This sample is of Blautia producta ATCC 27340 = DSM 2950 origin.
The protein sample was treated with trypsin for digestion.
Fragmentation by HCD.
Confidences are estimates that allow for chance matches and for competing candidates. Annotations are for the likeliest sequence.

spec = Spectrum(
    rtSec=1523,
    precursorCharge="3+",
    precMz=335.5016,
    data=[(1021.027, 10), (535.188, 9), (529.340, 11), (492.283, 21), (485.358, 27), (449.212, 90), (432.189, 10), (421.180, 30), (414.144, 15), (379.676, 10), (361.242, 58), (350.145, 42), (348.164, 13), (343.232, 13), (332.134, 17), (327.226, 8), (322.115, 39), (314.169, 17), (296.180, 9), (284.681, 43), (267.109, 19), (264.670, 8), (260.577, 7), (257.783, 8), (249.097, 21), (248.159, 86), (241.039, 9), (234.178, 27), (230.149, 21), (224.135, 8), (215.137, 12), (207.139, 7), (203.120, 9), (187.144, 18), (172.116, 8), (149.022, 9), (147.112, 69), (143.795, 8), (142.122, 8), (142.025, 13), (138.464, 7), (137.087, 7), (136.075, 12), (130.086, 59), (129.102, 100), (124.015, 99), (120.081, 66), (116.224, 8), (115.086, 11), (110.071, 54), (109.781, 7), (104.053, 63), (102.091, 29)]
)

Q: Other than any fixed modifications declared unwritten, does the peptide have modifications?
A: Yes. Reportable: oxidation on M1.

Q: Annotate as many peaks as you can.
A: imm(M) (104.053); imm(H) (110.071); y1-H2O (129.102); y1-NH3 (130.086); y1 (147.112); y2-H2O (230.149); y2 (248.159); y5++ (296.180); prec-CH4SO+++ (314.169); y3-H2O (343.232); b3-CH4SO (350.145); y3 (361.242); b3 (414.144); b4-CH4SO (449.212); y4 (492.283)

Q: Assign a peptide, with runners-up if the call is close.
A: M(+15.99)EHVMLTK
Posterior probability: 95%
Close rivals: none

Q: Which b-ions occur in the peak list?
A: b3.

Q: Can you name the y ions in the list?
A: y1, y2, y3, y4 and y5.

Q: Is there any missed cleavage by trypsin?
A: None present.